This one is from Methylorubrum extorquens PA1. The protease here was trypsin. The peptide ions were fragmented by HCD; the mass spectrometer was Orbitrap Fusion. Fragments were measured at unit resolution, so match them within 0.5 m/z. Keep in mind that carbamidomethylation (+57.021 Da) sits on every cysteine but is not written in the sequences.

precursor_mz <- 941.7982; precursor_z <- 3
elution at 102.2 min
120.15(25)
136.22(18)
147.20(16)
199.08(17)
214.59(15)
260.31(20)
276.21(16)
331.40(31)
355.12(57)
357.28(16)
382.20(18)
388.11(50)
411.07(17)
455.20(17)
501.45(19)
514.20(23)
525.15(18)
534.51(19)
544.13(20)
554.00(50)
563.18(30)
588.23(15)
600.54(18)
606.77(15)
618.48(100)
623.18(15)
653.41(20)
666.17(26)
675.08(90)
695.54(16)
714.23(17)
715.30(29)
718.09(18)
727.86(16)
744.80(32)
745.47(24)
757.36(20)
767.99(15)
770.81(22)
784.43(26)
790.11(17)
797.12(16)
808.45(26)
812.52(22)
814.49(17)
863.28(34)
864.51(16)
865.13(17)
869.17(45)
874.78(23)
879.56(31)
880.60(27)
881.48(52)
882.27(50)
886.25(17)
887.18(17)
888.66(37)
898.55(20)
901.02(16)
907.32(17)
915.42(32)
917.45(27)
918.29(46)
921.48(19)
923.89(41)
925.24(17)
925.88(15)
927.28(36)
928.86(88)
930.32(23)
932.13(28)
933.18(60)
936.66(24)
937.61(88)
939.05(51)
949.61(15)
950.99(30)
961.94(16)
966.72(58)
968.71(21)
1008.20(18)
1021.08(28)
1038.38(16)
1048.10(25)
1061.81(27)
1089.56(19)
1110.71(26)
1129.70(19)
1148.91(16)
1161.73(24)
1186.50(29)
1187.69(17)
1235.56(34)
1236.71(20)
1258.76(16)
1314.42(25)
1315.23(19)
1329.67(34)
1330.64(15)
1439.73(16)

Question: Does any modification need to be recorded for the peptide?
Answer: None to report.

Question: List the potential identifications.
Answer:
- ELGGAGGPGANPEQLFAAGYSACFIGALK (confidence 99%)

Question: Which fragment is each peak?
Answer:
120.15,imm. F
136.22,imm. Y
147.20,y1
260.31,y2
331.40,y3
357.28,b4
388.11,y4
501.45,y5
618.48,b14²⁺
675.08,b15²⁺
808.45,y7
879.56,y8
881.48,b11
923.89,y17²⁺
949.61,y9-NH3
966.72,y9
1089.56,b13-H2O
1129.70,y10
1186.50,y11
1187.69,y11 isotope
1235.56,b14
1236.71,b14 isotope

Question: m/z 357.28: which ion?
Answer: m/z: 357.28 | Ion: b4 | Description: the first 4 residues (ELGG), charge 1+